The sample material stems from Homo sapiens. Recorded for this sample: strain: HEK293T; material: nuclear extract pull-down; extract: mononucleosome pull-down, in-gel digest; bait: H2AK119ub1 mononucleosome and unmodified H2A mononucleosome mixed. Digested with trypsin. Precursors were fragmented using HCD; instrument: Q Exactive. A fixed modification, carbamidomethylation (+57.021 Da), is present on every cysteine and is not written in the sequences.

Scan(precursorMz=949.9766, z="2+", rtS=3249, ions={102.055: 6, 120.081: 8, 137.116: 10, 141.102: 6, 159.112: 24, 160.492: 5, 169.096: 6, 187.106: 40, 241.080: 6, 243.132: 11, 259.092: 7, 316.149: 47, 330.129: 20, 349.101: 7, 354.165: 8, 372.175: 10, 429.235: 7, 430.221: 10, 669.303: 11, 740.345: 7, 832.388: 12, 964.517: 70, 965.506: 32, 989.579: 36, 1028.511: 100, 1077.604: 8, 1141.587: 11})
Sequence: SVELEEALPVTTAEGM[+15.9949]AK[+8.0142]
Confidence in the match: probable
Next best: none
PTMs: oxidation on M16 and a heavy SILAC label on K18
Formula: C74[13C]6H135N17[15N]2O31S
Precursor error: -2.5 ppm
Intensity explained: 81%
Source protein: Histone H1.10 (H1-10, Q92522)
Precursor neutral mass: 1897.939 Da
Ions assigned: imm E at 102.055; y1-H2O at 137.116; a2 at 159.112; b2-H2O at 169.096; b2 at 187.106; internal EE-H2O at 241.080; internal EL at 243.132; internal EE at 259.092; b3 at 316.149; internal EEA at 330.129; internal ELE-H2O at 354.165; internal ELE at 372.175; b4 at 429.235; y4 at 430.221; b6-H2O at 669.303; b7-H2O at 740.345; y8 at 832.388; y10-CH4SO at 964.517; y10 at 1028.511; y11 at 1141.587